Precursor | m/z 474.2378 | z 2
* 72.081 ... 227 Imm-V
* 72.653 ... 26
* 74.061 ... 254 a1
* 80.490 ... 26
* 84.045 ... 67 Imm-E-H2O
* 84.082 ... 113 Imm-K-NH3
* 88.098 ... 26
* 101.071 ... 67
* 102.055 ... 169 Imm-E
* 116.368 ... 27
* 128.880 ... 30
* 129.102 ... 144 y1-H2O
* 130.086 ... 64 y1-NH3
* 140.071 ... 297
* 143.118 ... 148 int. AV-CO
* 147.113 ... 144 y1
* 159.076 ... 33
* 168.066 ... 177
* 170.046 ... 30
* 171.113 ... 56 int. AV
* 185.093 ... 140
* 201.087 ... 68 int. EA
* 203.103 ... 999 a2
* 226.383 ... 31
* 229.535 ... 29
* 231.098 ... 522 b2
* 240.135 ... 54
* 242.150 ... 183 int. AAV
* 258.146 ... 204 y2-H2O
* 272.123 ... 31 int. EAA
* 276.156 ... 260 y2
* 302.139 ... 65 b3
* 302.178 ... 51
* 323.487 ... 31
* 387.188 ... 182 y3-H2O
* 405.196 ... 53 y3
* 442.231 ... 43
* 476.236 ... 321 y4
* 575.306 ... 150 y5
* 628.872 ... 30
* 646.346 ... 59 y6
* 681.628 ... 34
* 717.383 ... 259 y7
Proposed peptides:
  TEAAVAEEK (99%)
Mods: none
Monoisotopic mass: 946.4607 Da
Bonds covered: 7 of 8
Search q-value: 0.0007
Observed mass: 946.461 Da

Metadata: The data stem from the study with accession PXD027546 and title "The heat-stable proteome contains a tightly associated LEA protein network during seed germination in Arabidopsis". Organism of origin: Arabidopsis thaliana. Experimental condition: strain: Col-0; genotype: wild type; extract: heat-stable protein fraction. Enzymatic digestion was performed using trypsin. Data were collected with HCD fragmentation on Q Exactive HF.